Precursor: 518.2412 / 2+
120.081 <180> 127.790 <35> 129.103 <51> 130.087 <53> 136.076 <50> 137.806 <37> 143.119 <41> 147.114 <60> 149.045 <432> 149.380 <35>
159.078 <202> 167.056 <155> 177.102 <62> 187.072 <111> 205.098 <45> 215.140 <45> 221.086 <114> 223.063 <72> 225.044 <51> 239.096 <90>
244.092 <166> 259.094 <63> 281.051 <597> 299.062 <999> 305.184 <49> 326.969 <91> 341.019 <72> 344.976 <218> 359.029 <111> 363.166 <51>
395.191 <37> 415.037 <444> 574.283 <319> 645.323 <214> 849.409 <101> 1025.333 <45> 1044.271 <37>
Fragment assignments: y1 +K (147.114); y3 +SA (305.184); y6 +PGD (574.283); y7 +A (645.323); y9 +GF (849.409); b2 +DA (187.072); b3 +G (244.092); y1-H2O (129.103); y1-NH3 (130.087); a2 (159.078); imm F (120.081)
First choice: DAGFAPGDSAK
Confidence in the match: 99%
PTMs: none; Mass error: +0.9 ppm; Explained intensity: 27%; Protein match: Cytochrome c (AO090026000267, Q2UFB7); Taxon: Aspergillus oryzae; Residues the ladder does not order: D1-A2, P6-D8, S9-A10

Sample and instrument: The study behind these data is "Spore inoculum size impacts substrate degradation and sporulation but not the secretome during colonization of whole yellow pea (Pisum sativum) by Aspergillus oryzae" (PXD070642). Organisms in this study: Lathyrus oleraceus and Aspergillus oryzae RIB40. Aqueous extracts of colonized peas; SDC lysis, TCEP/CAA reduction-alkylation, Lys-C/trypsin digestion, C18 cleanup; nanoLC C18 85 min gradient, Orbitrap Exploris 480 DDA HCD, technical triplicates. The sample: material: aqueous extract of colonized pea; time: 7 days; medium: whole yellow pea (solid-state fermentation). Protein cleavage by trypsin. Spectra from Orbitrap Exploris 480.